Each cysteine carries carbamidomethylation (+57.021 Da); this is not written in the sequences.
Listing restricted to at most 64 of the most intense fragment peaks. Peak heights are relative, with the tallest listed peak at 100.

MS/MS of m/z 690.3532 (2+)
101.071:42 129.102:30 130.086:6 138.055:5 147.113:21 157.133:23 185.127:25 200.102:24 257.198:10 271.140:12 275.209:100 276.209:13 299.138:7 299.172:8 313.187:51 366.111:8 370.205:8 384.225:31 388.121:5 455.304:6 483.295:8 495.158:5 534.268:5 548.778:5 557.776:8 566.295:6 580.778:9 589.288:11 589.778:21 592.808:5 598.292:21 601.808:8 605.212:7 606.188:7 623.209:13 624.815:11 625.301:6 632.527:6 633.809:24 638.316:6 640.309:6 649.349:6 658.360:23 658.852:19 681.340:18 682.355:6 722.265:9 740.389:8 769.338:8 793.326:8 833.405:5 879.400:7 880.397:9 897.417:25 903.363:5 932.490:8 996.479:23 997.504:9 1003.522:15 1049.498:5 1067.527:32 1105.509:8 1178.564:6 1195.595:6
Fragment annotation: y1 at 147.113 | y2 at 275.209 | y4 at 640.309 | y6 at 897.417 | y7 at 996.479 | y8 at 1067.527 | y8++ at 534.268 | y9 at 1195.595 | y9++ at 598.292 | y10++ at 633.809 | b2 at 185.127 | b3 at 313.187 | b4 at 384.225 | b5 at 483.295 | b7 at 740.389 | b9 at 1105.509 | y1-H2O at 129.102 | y1-NH3 at 130.086 | y2-H2O at 257.198 | y6-H2O at 879.400 | y6-NH3 at 880.397 | y7-CH4SO at 932.490 | y8-CH4SO at 1003.522 | y8-H2O at 1049.498 | y9-NH3 at 1178.564 | y9-CH4SO++ at 566.295 | y9-H2O++ at 589.288 | y9-NH3++ at 589.778 | y10-CH4SO++ at 601.808 | y10-H2O++ at 624.815 | y10-NH3++ at 625.301 | a2 at 157.133 | p-H2O++ at 681.340 | internal AQ at 200.102 | internal AQA at 271.140 | internal QAV at 299.172 | internal M[Oxidation]W[Dioxidation] at 366.111 | internal EM[Oxidation]W[Dioxidation] at 495.158 | internal QEM[Oxidation]W[Dioxidation] at 623.209 | imm. Q at 101.071
Match: IAQAVQEM[Oxidation]W[Dioxidation]KK
Reliability: favoured
Alternatives: LAQAVQEM[Oxidation]W[Dioxidation]KK - outside chance
Neutral mass: 1378.692 Da

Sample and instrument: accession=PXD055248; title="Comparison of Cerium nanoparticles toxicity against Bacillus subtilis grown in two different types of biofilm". The analysed material came from Bacillus subtilis. Sample conditions: strain: NCIB3610. Proteins were digested with trypsin. Instrument = Q Exactive.